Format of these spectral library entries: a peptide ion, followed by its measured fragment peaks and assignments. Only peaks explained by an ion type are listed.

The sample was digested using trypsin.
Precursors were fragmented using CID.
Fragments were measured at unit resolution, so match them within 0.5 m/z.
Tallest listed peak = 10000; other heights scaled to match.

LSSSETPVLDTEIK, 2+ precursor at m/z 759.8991
371.3  316 [y3-H2O]
486.3  341 [b5-H2O]
490.2  531 [y4]
504.2  981 [b5]
577.2  291 [a6]
587.3  945 [y5-H2O or b6-H2O]
605.2  1824 [b6 or y5]
650.8  931 [y12-H2O++]
659.8  1230 [y12++]
718.3  611 [y6]
719.2  254 [y6 isotope]
750.9  10000 [p-H2O++]
914.5  5791 [y8]
915.6  558 [y8 isotope]
1015.4  3311 [y9]
1016.3  293 [y9 isotope]
1029.3  637 [b10]
1144.6  978 [y10]
1372.6  582 [b13]
ID confidence: firm, 99%

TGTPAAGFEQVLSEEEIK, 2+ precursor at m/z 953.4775
481.3  331 [b6-H2O]
647.4  297 [y5]
685.4  469 [b8-H2O]
734.4  1116 [y6]
735.4  426 [y6 isotope]
824.2  10000 [y15++]
847.5  980 [y7]
848.5  409 [y7 isotope]
865.8  1580 [y16-H2O++]
874.7  1068 [y16++]
1041.6  328 [b11-H2O]
1059.6  322 [b11]
1074.6  536 [y9]
1154.6  416 [b12-H2O]
1203.6  886 [y10]
1204.7  458 [y10 isotope]
1350.8  460 [y11]
1407.7  1409 [y12]
1408.8  1146 [y12 isotope]
1478.9  598 [y13]
1479.9  450 [y13 isotope]
1646.7  343 [b16]
1647.9  272 [b16 isotope]
ID confidence: firm, 99%